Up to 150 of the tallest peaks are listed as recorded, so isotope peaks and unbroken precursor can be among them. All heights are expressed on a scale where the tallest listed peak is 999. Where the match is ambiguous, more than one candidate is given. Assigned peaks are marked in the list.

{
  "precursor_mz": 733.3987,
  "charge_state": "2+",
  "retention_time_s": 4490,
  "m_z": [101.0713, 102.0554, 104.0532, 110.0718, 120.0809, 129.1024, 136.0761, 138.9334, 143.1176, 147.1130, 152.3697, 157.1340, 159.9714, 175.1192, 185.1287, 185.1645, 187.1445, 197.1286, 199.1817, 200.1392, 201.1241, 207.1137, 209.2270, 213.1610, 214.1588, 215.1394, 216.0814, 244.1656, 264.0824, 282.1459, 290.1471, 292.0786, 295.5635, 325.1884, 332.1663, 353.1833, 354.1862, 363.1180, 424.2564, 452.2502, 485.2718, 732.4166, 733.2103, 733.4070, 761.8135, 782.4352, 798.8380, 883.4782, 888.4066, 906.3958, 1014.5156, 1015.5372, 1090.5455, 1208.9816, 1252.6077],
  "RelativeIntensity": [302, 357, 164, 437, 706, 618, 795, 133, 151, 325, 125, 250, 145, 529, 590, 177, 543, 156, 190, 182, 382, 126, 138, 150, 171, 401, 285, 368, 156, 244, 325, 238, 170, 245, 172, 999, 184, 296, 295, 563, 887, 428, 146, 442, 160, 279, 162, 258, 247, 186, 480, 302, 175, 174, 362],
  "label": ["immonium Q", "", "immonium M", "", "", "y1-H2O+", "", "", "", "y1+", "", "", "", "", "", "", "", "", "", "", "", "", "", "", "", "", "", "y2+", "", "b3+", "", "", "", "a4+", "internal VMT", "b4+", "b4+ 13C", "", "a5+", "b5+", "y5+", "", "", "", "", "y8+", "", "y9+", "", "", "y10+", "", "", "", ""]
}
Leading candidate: (-17.03)-QGIAVMTPTVPGSPK
Match probability: 99%
Molecular formula: C65H108N16O20S; Calculated mass: 1464.7647 Da; Bond coverage: 8 of 14; Species: Mus musculus; Measured neutral mass: 1464.783 Da; Order taken from the database: Q1-I3, P8-V10, P11-S13

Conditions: Taxon: Mus musculus. Digestion of the proteins employed trypsin. How were the spectra acquired? On Q Exactive, using HCD.